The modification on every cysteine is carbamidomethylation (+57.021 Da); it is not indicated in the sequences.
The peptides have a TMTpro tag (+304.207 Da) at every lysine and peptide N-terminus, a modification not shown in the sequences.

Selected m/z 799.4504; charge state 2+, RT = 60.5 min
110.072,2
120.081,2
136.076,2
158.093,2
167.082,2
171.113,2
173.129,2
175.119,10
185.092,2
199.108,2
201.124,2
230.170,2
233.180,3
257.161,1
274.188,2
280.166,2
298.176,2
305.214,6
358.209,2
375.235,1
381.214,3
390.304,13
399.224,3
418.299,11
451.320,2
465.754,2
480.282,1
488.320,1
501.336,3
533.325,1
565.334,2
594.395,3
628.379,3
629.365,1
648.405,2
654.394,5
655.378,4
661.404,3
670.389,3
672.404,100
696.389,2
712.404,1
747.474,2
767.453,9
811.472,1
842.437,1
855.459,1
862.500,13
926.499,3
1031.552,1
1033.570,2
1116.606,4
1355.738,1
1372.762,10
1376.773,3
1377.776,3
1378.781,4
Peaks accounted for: y1+ (175.119), y2+ (274.188), y3+ (375.235), y4+ (488.320), y6+ (672.404), y9+ (1033.570), b1+ (418.299), b2+ (565.334), b3+ (712.404), b4+ (811.472), b5+ (926.499), y1-NH3+ (158.093), y2-NH3+ (257.161), y3-NH3+ (358.209), y6-H2O+ (654.394), y6-NH3+ (655.378), y10-CH4SO+ (1116.606), b2-CH4SO+ (501.336), b3-CH4SO+ (648.405), b4-CH4SO+ (747.474), b5-CH4SO+ (862.500), a1+ (390.304), precursor-CH4SO++ (767.453), int. PS-H2O (167.082), int. SL-CO (173.129), int. PS (185.092), int. SL (201.124), int. PSL-H2O (280.166), int. PSL (298.176), int. PSLT (399.224), imm(F) (120.081), cleaved tag (305.214)
Peptide matches:
1) IM(+15.99)FVDPSLTVR (secure)
Calculated monoisotopic mass: 1596.8870 Da; Precursor error: -0.5 ppm; Bonds covered: 9 of 10; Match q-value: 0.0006; Measured neutral mass: 1596.886 Da; Order not fixed by the main ion series: P6-S7

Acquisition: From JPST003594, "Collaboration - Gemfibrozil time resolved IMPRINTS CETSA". This sample is of Homo sapiens origin. Sample conditions: strain: PC3; fraction: 18. Protease: trypsin. Spectra were acquired by HCD fragmentation; the instrument was Q Exactive.